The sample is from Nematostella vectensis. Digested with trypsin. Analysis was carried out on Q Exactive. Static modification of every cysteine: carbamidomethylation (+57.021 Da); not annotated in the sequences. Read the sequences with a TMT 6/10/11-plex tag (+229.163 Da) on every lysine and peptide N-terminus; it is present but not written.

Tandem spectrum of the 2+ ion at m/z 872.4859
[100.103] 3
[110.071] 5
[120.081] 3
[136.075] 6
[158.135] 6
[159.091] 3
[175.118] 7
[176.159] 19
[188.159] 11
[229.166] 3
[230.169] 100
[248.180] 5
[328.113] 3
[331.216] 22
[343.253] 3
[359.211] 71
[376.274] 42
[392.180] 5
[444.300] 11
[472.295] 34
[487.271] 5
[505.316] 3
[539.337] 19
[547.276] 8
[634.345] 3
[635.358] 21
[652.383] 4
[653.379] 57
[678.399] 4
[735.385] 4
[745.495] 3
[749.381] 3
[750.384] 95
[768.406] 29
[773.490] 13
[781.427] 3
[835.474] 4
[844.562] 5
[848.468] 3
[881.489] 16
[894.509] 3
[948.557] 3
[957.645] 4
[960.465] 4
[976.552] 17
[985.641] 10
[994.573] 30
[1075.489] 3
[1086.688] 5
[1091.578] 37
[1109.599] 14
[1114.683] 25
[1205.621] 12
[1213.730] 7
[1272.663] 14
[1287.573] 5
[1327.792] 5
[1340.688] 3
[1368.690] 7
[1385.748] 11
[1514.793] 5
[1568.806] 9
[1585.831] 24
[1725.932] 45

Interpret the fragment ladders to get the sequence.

At charge 2+, a precursor m/z of 872.4859 gives a neutral mass of 1742.957 Da.

y series (read from the C-terminus; start 19.018, water plus a proton):
y1 376.274: +357.256 = K(+229.16)
y2 539.337: +163.063 = Y
y3 653.379: +114.042 = N
y4 768.406: +115.027 = D
y5 881.489: +113.083 = L/I
y6 994.573: +113.084 = L/I
y7 1109.599: +115.026 = D
y8 1272.663: +163.064 = Y
y9 1385.748: +113.085 = L/I
How far from the last y ion to MH+? 358.22 = E with the terminal +229.16

Reading the b ions from the N-terminus, with a proton (1.007) as the start:
b1 359.211: +358.204 = E with the terminal +229.16
b2 472.295: +113.084 = L/I
b3 635.358: +163.063 = Y
b4 750.384: +115.026 = D
b6 976.552: +226.168 = a gap consistent with L/I + L/I
b7 1091.578: +115.026 = D
b8 1205.621: +114.043 = N
b9 1368.690: +163.069 = Y
Delta (MH+ - H2O - last b): 357.26 = K(+229.16)

The peptide matched here is ELYDLIDNYK; its mass is calculated as 1742.950 Da. Note that the steps do not separate L from I.

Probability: 99%
Fragment annotation:
imm. Y	136.075
intact tag	230.169
a1	331.216
b1	359.211
y1	376.274
internal LYD	392.180
a2	444.300
b2	472.295
y2	539.337
b3	635.358
y3	653.379
b4	750.384
y4	768.406
y5	881.489
a6	948.557
b6	976.552
y6	994.573
b7	1091.578
y7	1109.599
b8	1205.621
y8	1272.663
a9	1340.688
b9	1368.690
y9	1385.748